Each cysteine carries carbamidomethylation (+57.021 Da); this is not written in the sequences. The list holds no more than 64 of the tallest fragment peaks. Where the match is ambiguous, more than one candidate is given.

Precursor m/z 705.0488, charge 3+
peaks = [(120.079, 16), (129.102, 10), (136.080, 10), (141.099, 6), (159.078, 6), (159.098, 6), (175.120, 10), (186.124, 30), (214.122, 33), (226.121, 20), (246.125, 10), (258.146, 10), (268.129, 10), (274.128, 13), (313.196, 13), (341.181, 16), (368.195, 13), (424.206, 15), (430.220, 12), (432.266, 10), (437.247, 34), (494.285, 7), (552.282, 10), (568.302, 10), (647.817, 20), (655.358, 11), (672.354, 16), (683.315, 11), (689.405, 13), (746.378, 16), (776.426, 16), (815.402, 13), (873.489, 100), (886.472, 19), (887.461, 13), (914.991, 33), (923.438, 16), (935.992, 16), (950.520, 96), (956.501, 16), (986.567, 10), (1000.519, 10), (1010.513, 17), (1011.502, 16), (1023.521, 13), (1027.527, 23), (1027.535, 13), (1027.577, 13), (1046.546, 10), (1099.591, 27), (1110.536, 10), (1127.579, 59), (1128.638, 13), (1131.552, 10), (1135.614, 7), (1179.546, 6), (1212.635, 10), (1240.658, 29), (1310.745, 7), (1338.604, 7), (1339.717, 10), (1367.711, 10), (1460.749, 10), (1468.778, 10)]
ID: NVASSGRPTASVIPSGVTWVK (probable)
Modifications: none
Formula: C93H153N27O29
Precursor mass error: -3.9 ppm
Backbone bonds with an ion: 8 of 20
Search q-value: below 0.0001
Precursor neutral mass: 2112.125 Da
Ion assignments:
mz,ion
432.266,y3
689.405,y6
776.426,y7
873.489,y8
437.247,y8^2+
986.567,y9
914.991,y18^2+
950.520,y19^2+
214.122,b2
672.354,b7
1127.579,b12
1240.658,b13
129.102,y1-H2O
268.129,b3-NH3
1010.513,b11-H2O
1011.502,b11-NH3
1110.536,b12-NH3
186.124,a2
1099.591,a12
159.078,internal AS
258.146,internal VAS
341.181,internal PSGV

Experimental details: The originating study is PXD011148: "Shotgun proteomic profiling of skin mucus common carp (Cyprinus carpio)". Origin (species): Cyprinus carpio. The study examines how common carp skin mucus proteins change after exposure to the ciliate parasite Ichthyophthirius multifiliis. Fish were exposed by cohabitation with naturally infected gourami, and their skin mucus was sampled at 1 and 9 days post-exposure, alongside non-exposed controls (3 fish per group). Protease for the digest: trypsin. The instrument was TripleTOF 5600.